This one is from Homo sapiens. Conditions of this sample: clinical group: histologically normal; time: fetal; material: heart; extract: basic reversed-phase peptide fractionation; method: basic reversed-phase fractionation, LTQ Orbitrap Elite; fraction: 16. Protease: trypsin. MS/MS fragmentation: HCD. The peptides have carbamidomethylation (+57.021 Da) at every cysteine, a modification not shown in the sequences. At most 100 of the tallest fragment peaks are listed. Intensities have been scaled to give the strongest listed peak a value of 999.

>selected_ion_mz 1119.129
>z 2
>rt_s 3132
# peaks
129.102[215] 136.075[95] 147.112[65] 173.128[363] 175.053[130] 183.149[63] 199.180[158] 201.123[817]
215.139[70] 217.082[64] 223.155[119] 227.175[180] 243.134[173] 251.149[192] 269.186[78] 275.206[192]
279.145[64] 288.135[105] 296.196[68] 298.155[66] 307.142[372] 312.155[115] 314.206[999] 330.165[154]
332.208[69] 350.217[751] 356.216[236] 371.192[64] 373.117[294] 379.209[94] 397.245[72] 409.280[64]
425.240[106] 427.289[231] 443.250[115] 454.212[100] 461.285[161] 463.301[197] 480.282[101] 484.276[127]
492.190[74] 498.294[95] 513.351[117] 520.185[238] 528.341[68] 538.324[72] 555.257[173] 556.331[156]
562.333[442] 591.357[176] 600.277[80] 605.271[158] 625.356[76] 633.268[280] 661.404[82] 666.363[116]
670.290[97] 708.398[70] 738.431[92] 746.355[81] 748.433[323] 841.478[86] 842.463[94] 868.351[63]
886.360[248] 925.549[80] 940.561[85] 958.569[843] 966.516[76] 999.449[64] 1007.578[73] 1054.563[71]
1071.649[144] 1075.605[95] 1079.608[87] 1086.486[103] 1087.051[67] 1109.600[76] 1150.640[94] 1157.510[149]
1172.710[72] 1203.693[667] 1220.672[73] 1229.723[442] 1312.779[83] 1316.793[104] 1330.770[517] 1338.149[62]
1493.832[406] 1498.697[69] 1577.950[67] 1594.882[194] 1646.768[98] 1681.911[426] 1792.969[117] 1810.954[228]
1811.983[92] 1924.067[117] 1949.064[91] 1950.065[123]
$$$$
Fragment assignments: y1 +K (147.112) | y2 +K (275.206) | y3 +W (461.285) | y4 +T (562.333) | y5 +V (661.404) | y6 +S (748.433) | y8 +PI (958.569) | y9 +L (1071.649) | y10 +T (1172.710) | y11 +G (1229.723) | y12 +T (1330.770) | y13 +Y (1493.832) | y14 +T (1594.882) | y15 +S (1681.911) | y16 +E (1810.954) | y19²⁺ +IIL (1075.605) | b2 +SI (201.123) | b3 +I (314.206) | b4 +L (427.289) | b5 +E (556.331) | y1-H2O (129.102) | y8-H2O (940.561) | b3-H2O (296.196) | b4-H2O (409.280) | b5-H2O (538.324) | b6-H2O (625.356) | a2 (173.128) | a5 (528.341) | internal II-CO (199.180) | internal TL (215.139) | internal ES (217.082) | internal II (227.175) | internal LE (243.134) | internal TW (288.135) | internal LES-H2O (312.155) | internal LES (330.165) | internal ILE (356.216) | internal PISV (397.245) | internal ILES (443.250) | internal PISVT (498.294) | Y immonium (136.075)
Peptide candidates:
1) SIILESTYTGTLPISVTWKK (99%)
Calculated monoisotopic mass: 2236.2355 Da | Share of listed intensity explained: 54% | Species: Homo sapiens | Measured neutral mass: 2236.243 Da